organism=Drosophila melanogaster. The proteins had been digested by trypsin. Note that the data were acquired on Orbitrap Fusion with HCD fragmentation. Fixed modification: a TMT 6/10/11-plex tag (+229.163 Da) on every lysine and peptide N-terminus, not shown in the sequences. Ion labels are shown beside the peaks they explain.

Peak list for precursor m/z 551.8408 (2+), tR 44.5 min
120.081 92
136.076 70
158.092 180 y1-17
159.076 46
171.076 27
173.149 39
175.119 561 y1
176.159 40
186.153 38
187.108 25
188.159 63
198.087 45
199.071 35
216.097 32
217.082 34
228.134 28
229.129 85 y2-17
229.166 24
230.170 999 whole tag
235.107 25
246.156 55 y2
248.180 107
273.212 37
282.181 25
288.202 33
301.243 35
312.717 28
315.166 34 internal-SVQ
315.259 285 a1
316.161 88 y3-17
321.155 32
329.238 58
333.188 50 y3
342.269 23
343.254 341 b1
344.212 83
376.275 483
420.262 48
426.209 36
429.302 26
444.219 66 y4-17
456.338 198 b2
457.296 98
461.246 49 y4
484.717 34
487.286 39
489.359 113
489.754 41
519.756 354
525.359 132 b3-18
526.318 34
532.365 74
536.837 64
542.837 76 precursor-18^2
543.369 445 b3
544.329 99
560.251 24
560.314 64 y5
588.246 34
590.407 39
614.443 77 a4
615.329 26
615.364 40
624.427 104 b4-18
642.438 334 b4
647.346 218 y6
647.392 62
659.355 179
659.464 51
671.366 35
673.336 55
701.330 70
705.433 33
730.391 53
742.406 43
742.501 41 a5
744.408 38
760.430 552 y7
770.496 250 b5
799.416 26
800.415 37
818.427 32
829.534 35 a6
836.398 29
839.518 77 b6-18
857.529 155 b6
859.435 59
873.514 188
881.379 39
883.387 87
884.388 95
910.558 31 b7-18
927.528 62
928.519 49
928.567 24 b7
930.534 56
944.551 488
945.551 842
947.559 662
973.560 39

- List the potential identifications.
  ILSVQSAR (confidence 0.99)
Looks chimeric with: NLSDASEDTLK [z=3] - 376.28 (y1), 457.30 (b2), 489.36 (y2), 544.33 (b3), 590.41 (y3), 659.36 (b4), 705.43 (y4), 730.39 (b5)